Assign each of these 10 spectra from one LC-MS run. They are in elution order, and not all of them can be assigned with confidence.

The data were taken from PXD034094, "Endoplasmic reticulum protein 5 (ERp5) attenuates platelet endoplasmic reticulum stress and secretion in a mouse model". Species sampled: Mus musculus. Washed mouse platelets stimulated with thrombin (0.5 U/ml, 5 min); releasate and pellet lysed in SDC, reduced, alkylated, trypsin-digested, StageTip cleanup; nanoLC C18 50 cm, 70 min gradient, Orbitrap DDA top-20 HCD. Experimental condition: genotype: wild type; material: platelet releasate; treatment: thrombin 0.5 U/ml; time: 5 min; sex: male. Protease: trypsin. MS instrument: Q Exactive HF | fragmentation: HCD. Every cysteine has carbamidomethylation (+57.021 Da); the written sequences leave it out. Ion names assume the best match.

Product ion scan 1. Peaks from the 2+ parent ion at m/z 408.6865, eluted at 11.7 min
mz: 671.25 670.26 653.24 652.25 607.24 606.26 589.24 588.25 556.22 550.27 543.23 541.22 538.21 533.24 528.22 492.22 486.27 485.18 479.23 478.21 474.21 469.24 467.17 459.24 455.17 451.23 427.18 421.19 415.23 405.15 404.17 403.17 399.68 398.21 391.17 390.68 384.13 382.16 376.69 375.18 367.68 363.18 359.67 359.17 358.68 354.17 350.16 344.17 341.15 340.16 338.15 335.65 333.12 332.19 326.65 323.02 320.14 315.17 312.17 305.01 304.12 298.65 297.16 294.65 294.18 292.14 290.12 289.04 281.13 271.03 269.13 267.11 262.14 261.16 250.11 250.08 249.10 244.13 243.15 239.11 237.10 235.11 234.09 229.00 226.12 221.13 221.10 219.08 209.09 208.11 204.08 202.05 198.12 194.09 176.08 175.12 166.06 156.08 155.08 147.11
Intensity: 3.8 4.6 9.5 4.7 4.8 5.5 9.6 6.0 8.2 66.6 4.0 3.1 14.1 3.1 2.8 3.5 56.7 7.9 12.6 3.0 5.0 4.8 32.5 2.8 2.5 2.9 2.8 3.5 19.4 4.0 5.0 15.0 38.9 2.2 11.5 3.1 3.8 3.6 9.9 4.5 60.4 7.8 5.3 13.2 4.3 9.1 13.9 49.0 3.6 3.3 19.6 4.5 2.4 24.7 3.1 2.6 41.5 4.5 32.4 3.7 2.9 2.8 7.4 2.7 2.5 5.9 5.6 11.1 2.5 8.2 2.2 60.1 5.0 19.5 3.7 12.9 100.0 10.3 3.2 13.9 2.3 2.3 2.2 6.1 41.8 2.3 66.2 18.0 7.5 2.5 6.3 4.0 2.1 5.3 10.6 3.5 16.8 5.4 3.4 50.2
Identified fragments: 249.10 (b2-H2O) | 550.27 (y5) | 267.11 (b2) | 486.27 (y5-CH4SO) | 147.11 (y1) | 344.17 (y6^2) | 320.14 (b3-H2O) | 399.68 (parent-H2O^2) | 467.17 (b4-H2O) | 312.17 (y6-CH4SO^2) | 332.19 (y3) | 338.15 (b3) | 261.16 (y2) | 415.23 (y4-CH4SO) | 219.08 (int AM(+15.99)) | 538.21 (b5-H2O) | 239.11 (a2) | 479.23 (y4) | 244.13 (y2-NH3) | 376.69 (parent-CH4SO^2) | 653.24 (b6-NH3) | 556.22 (b5) | 485.18 (b4) | 290.12 (int AM(+15.99)A) | 606.26 (b6-CH4SO) | 652.25 (b6-H2O) | 670.26 (b6) | 335.65 (y6-NH3^2) | 315.17 (y3-NH3) | 421.19 (b4-CH4SO) | 492.22 (b5-CH4SO) | 243.15 (y2-H2O) | 533.24 (y5-NH3) | 528.22 (a5) | 427.18 (int HAM(+15.99)A) | 333.12 (int M(+15.99)AN) | 234.09 (b4-H2O^2)
Assignment: EHAM(+15.99)ANK 0.99

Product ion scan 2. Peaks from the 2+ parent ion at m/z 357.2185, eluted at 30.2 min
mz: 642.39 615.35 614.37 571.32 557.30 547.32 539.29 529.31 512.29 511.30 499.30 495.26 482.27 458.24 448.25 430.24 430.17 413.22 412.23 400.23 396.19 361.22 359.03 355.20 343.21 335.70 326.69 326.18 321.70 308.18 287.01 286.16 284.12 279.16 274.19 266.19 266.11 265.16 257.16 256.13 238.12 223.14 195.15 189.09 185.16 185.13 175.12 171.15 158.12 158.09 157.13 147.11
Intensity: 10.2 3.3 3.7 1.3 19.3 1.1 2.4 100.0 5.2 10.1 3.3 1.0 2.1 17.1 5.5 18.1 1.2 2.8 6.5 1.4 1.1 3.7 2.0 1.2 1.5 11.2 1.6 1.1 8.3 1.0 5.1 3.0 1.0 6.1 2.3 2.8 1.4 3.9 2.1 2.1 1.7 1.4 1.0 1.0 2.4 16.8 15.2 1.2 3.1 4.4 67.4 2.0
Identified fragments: 529.31 (y5) | 157.13 (a2) | 430.24 (y4) | 185.13 (b2) | 175.12 (y1) | 642.39 (y6) | 511.30 (y5-H2O) | 321.70 (y6^2) | 412.23 (y4-H2O) | 158.09 (y1-NH3) | 265.16 (y5^2) | 266.19 (b3-H2O) | 274.19 (y2) | 257.16 (y2-NH3) | 256.13 (int VSS(-18.01)) | 238.12 (int VSS(-18.01)-H2O) | 343.21 (y3) | 355.20 (int VSS(-18.01)V) | 326.18 (y3-NH3)
Assignment: ALVSS(-18.01)VR 0.55; alternatively ALVS(-18.01)SVR 0.35

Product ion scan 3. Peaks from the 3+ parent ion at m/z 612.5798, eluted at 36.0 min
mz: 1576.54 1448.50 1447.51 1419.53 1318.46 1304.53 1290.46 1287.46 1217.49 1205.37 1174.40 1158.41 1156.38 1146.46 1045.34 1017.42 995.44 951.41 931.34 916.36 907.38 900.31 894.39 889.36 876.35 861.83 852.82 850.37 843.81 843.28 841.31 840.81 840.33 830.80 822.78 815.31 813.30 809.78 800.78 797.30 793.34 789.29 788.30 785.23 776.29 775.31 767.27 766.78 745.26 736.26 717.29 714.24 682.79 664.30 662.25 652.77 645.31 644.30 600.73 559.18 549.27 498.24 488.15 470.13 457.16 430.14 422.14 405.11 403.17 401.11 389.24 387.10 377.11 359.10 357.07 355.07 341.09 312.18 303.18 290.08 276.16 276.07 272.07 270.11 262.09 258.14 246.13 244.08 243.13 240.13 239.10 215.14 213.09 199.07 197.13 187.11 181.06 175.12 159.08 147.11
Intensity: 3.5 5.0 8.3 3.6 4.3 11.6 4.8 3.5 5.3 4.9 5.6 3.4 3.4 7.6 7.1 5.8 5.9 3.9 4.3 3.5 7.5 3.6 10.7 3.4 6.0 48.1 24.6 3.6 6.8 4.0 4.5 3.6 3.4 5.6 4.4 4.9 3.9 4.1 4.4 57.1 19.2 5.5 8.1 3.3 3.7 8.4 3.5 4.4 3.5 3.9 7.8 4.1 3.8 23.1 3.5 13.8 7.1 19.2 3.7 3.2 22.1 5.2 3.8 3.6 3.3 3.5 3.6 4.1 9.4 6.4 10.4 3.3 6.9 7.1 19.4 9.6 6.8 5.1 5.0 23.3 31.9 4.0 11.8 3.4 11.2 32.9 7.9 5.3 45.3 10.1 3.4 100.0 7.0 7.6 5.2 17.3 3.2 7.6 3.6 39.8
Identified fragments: 215.14 (a2) | 797.30 (y13^2) | 861.83 (y14^2) | 243.13 (b2) | 147.11 (y1) | 258.14 (y2-H2O) | 276.16 (y2) | 852.82 (y14-H2O^2) | 290.08 (int EC) | 664.30 (y5) | 549.27 (y4) | 793.34 (y6) | 652.77 (y11^2) | 272.07 (int EC-H2O) | 1304.53 (y11) | 262.09 (int EC-CO) | 894.39 (y7) | 389.24 (y3) | 403.17 (b3) | 788.30 (y13-H2O^2) | 717.29 (y12^2) | 1146.46 (y9) | 359.10 (int CES-H2O) | 377.11 (int CES) | 995.44 (y8) | 1217.49 (y10) | 841.31 (b7) | 405.11 (int EDC) | 276.07 (int DC) | 813.30 (a7) | 159.08 (int SA) | 1287.46 (b11) | 387.10 (int EDC-H2O)
Assignment: IECESAETTEDCIEK and a sodium ion in place of a proton (+21.982 Da), position not fixed by the fragments 0.90

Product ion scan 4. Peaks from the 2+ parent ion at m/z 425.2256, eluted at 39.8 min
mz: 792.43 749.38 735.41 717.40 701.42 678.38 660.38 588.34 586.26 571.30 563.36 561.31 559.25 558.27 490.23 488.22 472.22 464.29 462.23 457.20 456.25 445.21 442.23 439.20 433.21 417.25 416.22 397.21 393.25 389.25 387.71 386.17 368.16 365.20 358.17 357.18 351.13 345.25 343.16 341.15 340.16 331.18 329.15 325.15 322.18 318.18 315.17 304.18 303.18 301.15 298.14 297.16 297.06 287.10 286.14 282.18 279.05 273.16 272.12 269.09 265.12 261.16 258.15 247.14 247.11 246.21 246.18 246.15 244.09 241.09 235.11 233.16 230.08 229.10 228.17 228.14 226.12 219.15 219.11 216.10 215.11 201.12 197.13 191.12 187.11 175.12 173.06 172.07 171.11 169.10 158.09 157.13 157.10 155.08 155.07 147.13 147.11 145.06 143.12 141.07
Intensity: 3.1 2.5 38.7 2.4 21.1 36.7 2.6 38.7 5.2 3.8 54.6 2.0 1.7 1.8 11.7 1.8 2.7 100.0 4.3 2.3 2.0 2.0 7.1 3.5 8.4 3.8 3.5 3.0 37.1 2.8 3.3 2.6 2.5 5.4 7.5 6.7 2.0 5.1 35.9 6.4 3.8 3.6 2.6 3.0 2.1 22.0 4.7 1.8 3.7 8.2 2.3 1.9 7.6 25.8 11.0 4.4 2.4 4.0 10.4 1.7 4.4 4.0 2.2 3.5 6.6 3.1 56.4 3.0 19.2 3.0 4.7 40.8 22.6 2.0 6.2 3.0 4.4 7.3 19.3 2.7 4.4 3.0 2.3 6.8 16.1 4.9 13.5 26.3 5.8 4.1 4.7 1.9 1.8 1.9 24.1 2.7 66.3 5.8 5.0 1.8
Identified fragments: 464.29 (y4) | 147.11 (y1) | 246.18 (y2) | 563.36 (y5) | 735.41 (y7) | 393.25 (y3) | 678.38 (y6) | 343.16 (int GDVA) | 172.07 (b3) | 287.10 (b4) | 230.08 (int GGD) | 318.18 (int VAF) | 219.11 (int AF) | 173.06 (int GD) | 286.14 (int DVA) | 272.12 (int GDV) | 433.21 (int DVAF) | 358.17 (a5) | 219.15 (int FV-CO) | 191.12 (int AF-CO) | 228.17 (y2-H2O) | 145.06 (int GD-CO) | 171.11 (int VA) | 586.26 (b7-H2O) | 143.12 (int VA-CO) | 282.18 (y5^2) | 331.18 (y6-NH3^2) | 416.22 (parent-H2O^2) | 247.14 (int FV) | 439.20 (b6-H2O) | 387.71 (y8-H2O^2) | 792.43 (y8) | 329.15 (int GGDV) | 386.17 (b5) | 717.40 (y7-H2O) | 269.09 (b4-H2O)
Assignment: GGGDVAFVK 0.99

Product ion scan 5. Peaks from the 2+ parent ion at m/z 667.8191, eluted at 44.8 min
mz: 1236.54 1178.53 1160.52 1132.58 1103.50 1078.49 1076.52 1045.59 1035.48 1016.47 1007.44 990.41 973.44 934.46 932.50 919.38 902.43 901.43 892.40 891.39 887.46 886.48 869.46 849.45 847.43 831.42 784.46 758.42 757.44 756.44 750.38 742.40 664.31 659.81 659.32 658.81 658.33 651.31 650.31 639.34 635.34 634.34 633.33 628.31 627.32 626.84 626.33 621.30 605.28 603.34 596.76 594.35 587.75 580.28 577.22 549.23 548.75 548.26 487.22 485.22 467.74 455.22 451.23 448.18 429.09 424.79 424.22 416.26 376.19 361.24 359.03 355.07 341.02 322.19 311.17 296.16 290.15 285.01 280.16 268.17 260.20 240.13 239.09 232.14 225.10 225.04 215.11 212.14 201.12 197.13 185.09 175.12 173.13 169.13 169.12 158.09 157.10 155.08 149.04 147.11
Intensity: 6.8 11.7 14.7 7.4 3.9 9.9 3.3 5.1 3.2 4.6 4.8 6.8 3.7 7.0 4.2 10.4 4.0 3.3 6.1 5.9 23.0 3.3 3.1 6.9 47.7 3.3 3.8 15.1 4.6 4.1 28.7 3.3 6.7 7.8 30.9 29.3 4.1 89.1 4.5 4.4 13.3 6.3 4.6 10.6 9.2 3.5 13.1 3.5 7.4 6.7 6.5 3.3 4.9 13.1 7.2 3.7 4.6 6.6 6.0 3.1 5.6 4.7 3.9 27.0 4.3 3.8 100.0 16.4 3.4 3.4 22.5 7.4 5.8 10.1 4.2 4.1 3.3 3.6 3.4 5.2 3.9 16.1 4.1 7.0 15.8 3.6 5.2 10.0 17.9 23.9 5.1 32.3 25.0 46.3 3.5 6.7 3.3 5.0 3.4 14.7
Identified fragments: 175.12 (y1) | 659.32 (parent-NH3^2) | 658.81 (parent-H2O^2) | 448.18 (b4) | 887.46 (y9) | 416.26 (y4) | 758.42 (y8) | 1160.52 (b12) | 919.38 (b9) | 577.22 (b5) | 232.14 (y2) | 990.41 (b10) | 158.09 (y1-NH3) | 891.39 (a9) | 215.11 (y2-NH3) | 1007.44 (y10-NH3) | 311.17 (b3) | 1103.50 (b11) | 549.23 (a5) | 869.46 (y9-H2O)
Assignment: VNPDEVGGEALGR with a sodium ion in place of a proton (+21.982 Da); the site is not settled 0.85

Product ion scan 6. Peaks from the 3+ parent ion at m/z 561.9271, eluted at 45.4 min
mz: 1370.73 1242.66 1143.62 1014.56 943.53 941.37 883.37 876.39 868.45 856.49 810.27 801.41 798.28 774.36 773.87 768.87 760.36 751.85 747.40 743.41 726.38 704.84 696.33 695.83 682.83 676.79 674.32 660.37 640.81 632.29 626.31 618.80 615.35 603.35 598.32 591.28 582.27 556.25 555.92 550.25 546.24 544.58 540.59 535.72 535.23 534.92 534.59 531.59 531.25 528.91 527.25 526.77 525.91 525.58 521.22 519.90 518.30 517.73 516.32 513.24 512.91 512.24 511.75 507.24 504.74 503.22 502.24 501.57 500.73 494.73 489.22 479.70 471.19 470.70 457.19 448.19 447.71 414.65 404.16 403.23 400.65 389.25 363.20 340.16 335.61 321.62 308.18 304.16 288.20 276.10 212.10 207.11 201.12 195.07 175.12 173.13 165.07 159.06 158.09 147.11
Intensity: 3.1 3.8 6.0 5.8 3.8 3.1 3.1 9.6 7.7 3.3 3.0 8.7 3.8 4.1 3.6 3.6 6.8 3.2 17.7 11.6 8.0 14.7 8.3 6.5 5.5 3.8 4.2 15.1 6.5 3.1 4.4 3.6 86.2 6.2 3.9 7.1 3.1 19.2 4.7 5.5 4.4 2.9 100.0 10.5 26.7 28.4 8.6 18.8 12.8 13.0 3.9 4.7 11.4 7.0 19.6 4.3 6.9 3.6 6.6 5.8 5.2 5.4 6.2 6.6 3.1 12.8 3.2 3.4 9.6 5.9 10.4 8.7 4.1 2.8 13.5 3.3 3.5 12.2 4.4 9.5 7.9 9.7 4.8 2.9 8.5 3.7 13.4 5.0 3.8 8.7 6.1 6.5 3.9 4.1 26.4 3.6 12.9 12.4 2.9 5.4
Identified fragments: 540.59 (parent-CH4SO^3) | 615.35 (y5) | 175.12 (y1) | 556.25 (parent-NH3^3) | 704.84 (y12^2) | 308.18 (y5^2) | 503.22 (b4) | 743.41 (y6) | 389.25 (y3) | 276.10 (b2) | 696.33 (y12-NH3^2) | 726.38 (y6-NH3) | 591.28 (y10^2) | 518.30 (y4) | 760.36 (y13-NH3^2) | 640.81 (y11^2) | 695.83 (y12-H2O^2) | 212.10 (b2-CH4SO) | 1014.56 (y9) | 363.20 (y6-H2O^2) | 555.92 (parent-H2O^3) | 404.16 (b3) | 598.32 (y5-NH3) | 288.20 (y2) | 943.53 (y8) | 768.87 (y13^2) | 856.49 (y7) | 582.27 (y10-H2O^2) | 941.37 (b8) | 632.29 (y11-NH3^2) | 810.27 (b7-H2O) | 340.16 (b3-CH4SO) | 158.09 (y1-NH3)
Assignment: M(+15.99)QQVEASLQPETLR with a calcium ion in place of two protons (+37.947 Da) (unlocalised) 0.90

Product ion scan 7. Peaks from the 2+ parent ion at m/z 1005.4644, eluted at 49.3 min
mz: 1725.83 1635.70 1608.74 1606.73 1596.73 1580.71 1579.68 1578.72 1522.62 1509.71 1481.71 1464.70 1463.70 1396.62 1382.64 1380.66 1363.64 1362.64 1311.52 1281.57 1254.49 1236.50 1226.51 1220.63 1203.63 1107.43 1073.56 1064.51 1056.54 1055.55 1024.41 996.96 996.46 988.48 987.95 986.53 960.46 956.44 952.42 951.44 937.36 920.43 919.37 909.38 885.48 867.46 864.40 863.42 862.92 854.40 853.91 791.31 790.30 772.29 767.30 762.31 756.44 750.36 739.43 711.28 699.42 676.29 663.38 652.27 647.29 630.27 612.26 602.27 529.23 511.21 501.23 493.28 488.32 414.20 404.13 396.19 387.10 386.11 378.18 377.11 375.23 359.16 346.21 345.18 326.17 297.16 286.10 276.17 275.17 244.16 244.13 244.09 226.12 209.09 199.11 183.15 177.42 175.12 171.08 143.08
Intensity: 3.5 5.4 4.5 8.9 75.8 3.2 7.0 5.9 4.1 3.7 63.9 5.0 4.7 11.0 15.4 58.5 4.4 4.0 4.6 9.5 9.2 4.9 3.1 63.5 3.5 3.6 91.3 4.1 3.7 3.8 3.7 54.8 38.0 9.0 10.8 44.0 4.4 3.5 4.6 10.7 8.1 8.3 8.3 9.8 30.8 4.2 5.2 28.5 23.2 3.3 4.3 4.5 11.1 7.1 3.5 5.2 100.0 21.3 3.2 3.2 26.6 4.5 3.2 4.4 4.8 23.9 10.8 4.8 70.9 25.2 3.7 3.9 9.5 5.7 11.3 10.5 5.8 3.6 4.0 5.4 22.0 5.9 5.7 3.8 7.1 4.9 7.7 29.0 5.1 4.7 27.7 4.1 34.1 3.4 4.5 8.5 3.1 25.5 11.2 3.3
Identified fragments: 756.44 (y7) | 1073.56 (y10) | 1596.73 (y14) | 529.23 (b5) | 1481.71 (y13) | 1220.63 (y11) | 1380.66 (y12) | 996.96 (parent-NH3^2) | 986.53 (y9) | 996.46 (parent-H2O^2) | 885.48 (y8) | 276.17 (y2) | 863.42 (y15^2 iso1) | 244.13 (int DK) | 699.42 (y6) | 175.12 (y1) | 511.21 (b5-H2O) | 630.27 (b6) | 862.92 (y15^2) | 375.23 (y3) | 171.08 (b2) | 790.30 (b7) | 612.26 (b6-H2O) | 396.19 (b4-H2O) | 488.32 (y4) | 1254.49 (b11) | 919.37 (b8-H2O) | 920.43 (y16^2) | 286.10 (b3) | 772.29 (b7-H2O) | 359.16 (int DKD) | 1578.72 (y14-H2O) | 414.20 (b4) | 377.11 (int DTC) | 1635.70 (b15) | 762.31 (a7) | 1464.70 (y13-H2O iso1) | 1236.50 (b11-H2O) | 602.27 (a6) | 1463.70 (y13-H2O) | 1311.52 (b12) | 1363.64 (y12-NH3) | 853.91 (y15-H2O^2) | 867.46 (y8-H2O) | 1522.62 (b14) | 1362.64 (y12-H2O) | 1055.55 (y10-H2O) | 345.18 (int KDT) | 1024.41 (b9) | 501.23 (a5) | 1056.54 (y10-NH3) | 854.40 (y15-NH3^2) | 143.08 (a2)
Assignment: (+27.99)-AADKDTCFSTEGPNLVTR 0.85

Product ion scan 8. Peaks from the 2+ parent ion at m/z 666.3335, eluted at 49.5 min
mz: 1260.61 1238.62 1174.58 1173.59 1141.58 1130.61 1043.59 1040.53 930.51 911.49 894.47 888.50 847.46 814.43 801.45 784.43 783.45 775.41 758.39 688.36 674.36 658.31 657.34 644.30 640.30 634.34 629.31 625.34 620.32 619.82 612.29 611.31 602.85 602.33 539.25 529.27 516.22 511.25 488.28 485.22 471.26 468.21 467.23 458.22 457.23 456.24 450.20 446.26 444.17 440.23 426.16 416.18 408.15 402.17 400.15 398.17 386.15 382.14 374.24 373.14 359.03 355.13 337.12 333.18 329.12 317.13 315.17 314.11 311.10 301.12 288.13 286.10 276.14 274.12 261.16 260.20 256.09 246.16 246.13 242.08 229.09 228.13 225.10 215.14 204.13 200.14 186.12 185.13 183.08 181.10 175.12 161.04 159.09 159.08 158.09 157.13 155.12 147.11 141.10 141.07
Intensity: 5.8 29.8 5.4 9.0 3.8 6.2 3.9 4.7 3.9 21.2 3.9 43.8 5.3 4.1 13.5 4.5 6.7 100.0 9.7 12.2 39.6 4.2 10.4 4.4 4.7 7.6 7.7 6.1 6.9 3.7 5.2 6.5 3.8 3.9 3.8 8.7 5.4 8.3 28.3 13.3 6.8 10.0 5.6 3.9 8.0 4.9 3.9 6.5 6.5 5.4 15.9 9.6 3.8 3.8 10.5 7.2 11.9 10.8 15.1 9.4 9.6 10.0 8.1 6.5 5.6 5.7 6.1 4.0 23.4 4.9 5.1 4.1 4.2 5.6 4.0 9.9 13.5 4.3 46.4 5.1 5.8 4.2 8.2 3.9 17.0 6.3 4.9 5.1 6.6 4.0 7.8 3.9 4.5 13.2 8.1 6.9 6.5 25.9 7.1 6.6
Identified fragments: 775.41 (y6) | 888.50 (y7) | 674.36 (y5) | 488.28 (y4) | 147.11 (y1) | 426.16 (b5-H2O) | 374.24 (y3) | 256.09 (b3) | 159.08 (b2) | 657.34 (parent-H2O^2) | 260.20 (y2) | 758.39 (y6-NH3) | 416.18 (a5) | 373.14 (int SD(-18.01)TS) | 1173.59 (y10) | 471.26 (y4-NH3) | 141.07 (b2-H2O) | 444.17 (b5) | 1260.61 (y11) | 516.22 (int TWNN) | 640.30 (b7-H2O) | 159.09 (W immonium) | 658.31 (b7) | 286.10 (int SD(-18.01)T) | 539.25 (b6-H2O)
Assignment: ASD(-18.01)TSITWNNLK 0.35; alternatively ASDT(-18.01)SITWNNLK 0.30; alternatively ASDTS(-18.01)ITWNNLK 0.25

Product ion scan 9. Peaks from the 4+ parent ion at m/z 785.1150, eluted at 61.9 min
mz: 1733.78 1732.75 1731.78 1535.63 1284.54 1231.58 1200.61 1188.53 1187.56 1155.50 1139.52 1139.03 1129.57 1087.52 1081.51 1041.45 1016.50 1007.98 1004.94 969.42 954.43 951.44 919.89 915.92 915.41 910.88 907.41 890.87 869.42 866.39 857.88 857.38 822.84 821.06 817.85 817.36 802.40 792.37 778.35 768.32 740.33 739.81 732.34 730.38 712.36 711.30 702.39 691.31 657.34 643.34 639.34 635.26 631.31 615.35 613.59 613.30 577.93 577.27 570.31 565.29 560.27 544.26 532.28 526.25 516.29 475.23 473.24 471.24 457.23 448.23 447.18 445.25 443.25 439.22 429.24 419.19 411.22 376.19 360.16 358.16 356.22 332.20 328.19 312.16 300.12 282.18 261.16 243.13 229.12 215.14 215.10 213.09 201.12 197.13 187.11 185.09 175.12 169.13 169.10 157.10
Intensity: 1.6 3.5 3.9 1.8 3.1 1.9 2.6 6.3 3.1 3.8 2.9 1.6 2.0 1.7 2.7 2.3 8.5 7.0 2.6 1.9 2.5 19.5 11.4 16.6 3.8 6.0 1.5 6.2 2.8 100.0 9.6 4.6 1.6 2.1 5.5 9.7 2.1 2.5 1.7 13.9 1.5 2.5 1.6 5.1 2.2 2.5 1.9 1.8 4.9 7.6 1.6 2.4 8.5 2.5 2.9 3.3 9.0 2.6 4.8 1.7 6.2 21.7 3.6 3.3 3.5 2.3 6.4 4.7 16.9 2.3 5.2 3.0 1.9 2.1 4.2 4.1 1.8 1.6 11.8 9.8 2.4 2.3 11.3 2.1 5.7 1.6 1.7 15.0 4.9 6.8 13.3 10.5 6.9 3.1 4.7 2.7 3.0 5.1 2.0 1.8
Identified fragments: 457.23 (b4) | 215.10 (b2) | 919.89 (y16^2) | 328.19 (b3) | 1016.50 (b9) | 910.88 (y16-H2O^2) | 657.34 (b6) | 570.31 (b5) | 187.11 (a2) | 429.24 (a4) | 175.12 (y1) | 613.59 (y16^3) | 869.42 (b8) | 1004.94 (y18^2) | 1200.61 (b11) | 635.26 (y5) | 475.23 (y4) | 439.22 (b4-H2O) | 1129.57 (b10) | 969.42 (y17^2) | 639.34 (b6-H2O) | 907.41 (b25^3)
Assignment: VDLEISPDFLAVPVGGH(+15.99)ENSHCICGNER 0.25; alternatively VDLEISPDFLAVPVGGHENSH(+15.99)CICGNER 0.25; alternatively VDLEISPDFLAVP(+15.99)VGGHENSHCICGNER 0.20

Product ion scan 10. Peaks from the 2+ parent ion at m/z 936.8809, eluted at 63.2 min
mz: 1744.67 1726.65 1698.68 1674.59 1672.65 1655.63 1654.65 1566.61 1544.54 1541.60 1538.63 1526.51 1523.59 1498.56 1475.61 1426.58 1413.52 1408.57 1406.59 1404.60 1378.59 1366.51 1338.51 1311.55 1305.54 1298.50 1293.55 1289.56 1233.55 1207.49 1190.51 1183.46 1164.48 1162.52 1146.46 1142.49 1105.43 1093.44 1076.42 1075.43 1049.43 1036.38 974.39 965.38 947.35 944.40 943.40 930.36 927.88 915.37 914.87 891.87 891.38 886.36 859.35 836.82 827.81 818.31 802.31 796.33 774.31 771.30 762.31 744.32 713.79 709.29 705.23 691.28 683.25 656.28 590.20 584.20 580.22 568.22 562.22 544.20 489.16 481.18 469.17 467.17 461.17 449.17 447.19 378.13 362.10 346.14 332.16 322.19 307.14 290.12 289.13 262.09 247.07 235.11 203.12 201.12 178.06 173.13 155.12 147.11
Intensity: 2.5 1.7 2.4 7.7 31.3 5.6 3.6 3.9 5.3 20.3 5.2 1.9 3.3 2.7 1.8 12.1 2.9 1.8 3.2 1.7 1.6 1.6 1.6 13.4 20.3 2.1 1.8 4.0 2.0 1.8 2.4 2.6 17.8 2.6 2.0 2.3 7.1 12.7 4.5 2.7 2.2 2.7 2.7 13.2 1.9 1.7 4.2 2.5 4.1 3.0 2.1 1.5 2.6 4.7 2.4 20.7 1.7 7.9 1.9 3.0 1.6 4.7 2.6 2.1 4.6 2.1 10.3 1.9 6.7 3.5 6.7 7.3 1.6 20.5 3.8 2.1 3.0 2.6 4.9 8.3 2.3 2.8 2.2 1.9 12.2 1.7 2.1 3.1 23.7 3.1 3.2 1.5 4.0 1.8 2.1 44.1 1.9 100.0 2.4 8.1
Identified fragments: nothing assigned
Assignment: no peptide assigned